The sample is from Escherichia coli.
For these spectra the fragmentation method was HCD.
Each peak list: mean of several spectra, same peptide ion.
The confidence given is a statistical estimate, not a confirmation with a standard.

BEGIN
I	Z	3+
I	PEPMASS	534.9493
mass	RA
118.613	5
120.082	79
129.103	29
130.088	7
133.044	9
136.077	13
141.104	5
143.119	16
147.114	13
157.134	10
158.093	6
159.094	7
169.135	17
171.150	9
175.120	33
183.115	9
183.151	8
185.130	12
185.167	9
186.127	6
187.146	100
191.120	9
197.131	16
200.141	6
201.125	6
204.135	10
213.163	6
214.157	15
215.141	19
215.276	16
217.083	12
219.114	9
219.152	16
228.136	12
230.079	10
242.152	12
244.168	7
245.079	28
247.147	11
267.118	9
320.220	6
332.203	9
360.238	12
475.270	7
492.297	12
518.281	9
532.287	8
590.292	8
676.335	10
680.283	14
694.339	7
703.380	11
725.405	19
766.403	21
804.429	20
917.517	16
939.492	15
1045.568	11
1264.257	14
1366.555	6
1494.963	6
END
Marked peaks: 158.093 is y1-NH3; 175.120 is y1; 187.146 is a2; 197.131 is b2-H2O; 215.141 is b2; 360.238 is y3; 475.270 is y4; 590.292 is y5; 703.380 is y6; 804.429 is y7; 917.517 is y8; 1045.568 is y9
Call: TLDEVQLTLDDKGR 99%
Formula: C67H115N19O26
Intensity explained: 30%
Source protein: Alpha-2-macroglobulin (yfhM, P76578)
Taxon: Escherichia coli
Order taken from the database: T1-L2, D3-V5, K12-G13